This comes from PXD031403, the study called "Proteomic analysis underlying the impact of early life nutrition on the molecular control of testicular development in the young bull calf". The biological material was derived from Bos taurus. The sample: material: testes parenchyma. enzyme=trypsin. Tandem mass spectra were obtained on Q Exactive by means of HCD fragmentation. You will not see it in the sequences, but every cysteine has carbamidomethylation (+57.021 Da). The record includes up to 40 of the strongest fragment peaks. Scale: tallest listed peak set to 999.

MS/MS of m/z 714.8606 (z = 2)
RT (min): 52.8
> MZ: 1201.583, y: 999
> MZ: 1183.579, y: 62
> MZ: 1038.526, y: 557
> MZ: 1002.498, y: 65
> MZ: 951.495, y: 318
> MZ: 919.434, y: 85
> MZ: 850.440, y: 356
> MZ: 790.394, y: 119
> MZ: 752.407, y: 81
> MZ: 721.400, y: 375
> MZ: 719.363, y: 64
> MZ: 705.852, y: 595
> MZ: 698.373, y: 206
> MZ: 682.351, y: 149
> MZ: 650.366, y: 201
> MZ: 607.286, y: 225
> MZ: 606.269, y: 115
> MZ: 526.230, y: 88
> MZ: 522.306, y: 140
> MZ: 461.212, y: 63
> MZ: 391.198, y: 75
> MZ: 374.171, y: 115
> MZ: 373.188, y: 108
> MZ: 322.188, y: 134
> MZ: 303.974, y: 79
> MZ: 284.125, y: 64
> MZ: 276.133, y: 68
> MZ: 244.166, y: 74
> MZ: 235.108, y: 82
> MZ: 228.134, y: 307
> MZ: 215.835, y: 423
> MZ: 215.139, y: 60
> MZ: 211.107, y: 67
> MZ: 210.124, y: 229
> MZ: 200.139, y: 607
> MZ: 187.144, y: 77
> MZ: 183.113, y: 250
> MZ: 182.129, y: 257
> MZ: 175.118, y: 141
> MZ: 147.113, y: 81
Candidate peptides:
1. QVYSTEAQTVFR - 99%
Modifications: none | Molecular formula: C63H97N17O21 | Protein match: Multiple EGF like domains 6 (MEGF6, E1BGE0) | Position in protein: 170-181 | Neutral mass: 1427.707 Da | Residues whose order the peaks leave open: Q1-V2, T9-V10
Ions assigned: y1 = 175.118, y2 = 322.188, y4 = 522.306, y5 = 650.366, y6 = 721.400, y7 = 850.440, y8 = 951.495, y9 = 1038.526, y10 = 1201.583, b2 = 228.134, b3 = 391.198, y10-H2O = 1183.579, b2-H2O = 210.124, b2-NH3 = 211.107, b3-H2O = 373.188, b3-NH3 = 374.171, b4-NH3 = 461.212, a2 = 200.139, parent-H2O++ = 705.852